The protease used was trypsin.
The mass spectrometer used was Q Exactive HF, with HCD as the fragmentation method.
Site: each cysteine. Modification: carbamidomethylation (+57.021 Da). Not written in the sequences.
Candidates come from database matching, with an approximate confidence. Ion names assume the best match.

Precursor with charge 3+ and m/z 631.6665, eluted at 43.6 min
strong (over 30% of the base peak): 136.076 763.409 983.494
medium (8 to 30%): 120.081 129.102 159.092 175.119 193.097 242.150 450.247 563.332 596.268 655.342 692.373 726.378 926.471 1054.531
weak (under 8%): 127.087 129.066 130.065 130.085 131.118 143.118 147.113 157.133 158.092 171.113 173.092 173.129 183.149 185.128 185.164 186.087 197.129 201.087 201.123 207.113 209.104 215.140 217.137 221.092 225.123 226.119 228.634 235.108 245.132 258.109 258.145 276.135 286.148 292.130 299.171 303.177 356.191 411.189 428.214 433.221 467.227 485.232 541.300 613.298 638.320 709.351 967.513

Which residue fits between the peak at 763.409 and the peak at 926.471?
The interval measures 163.062 and matches tyrosine (Y), residue mass 163.063.

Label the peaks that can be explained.
175.119 [y1], 303.177 [y2], 450.247 [y3], 563.332 [y4], 692.373 [y5], 763.409 [y6], 926.471 [y7], 983.494 [y8], 1054.531 [y9], 242.150 [b2], 428.214 [b4], 541.300 [b5], 655.342 [b6], 726.378 [b7], 967.513 [b10], 158.092 [y1-NH3], 286.148 [y2-NH3], 433.221 [y3-NH3], 225.123 [b2-NH3], 411.189 [b4-NH3], 638.320 [b6-NH3], 709.351 [b7-NH3], 129.066 [internal AG], 143.118 [internal GI-CO], 157.133 [internal AL-CO], 171.113 [internal GI], 173.092 [internal AE-CO], 185.128 [internal AL], 186.087 [internal NA], 193.097 [internal GY-CO], 201.087 [internal AE], 207.113 [internal YA-CO], 221.092 [internal GY], 235.108 [internal YA], 258.109 [internal QE], 276.135 [internal FQ], 292.130 [internal AGY], 299.171 [internal INA], 356.191 [internal GINA], 120.081 [imm F], 136.076 [imm Y]

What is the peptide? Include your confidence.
{"IQEGINALAGYAEIFQR": "99%"}

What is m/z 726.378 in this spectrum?
m/z 726.378 represents b7, namely the first 7 residues (IQEGINA), charge 1+.